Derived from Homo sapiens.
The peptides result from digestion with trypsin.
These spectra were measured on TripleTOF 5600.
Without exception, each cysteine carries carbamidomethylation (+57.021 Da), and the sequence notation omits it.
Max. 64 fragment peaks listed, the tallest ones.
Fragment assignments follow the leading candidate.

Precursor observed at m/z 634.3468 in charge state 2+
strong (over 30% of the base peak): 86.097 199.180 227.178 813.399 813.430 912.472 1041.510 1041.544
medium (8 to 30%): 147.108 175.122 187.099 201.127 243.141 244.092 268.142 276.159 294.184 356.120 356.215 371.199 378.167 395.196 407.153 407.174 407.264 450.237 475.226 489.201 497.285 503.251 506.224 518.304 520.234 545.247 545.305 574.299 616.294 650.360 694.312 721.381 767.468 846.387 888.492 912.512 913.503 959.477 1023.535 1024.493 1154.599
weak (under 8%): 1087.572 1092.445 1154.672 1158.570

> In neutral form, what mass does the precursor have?
With 1.00728 as the proton mass, (m/z − 1.00728) × 2 = 1266.679 Da.

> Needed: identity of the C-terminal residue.
Lysine [K].

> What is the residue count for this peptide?
Residue count: 10.

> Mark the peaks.
y2 +FK 294.184 | y3 +L 407.264 | y5 +DQ 650.360 | y6 +Y 813.399 | y7 +V 912.472 | y8 +E 1041.510 | y9 +L 1154.599 | b2 +LL 227.178 | b3 +E 356.215 | y4-NH3 518.304 | y8-NH3 1024.493 | a2 199.180 | int(DQ) 244.092 | int(YDQ) 407.153 | int(VYDQ) 506.224 | int(YDQL) 520.234 | imm L/I 86.097

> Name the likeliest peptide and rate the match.
LLEVYDQLFK
Confidence: almost certain, 99%

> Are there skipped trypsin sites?
Missed cleavages: none.

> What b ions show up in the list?
b2 and b3.

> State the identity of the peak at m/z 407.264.
The ion y3 gives the peak at m/z 407.264; it corresponds to the last 3 residues (LFK), charge 1+.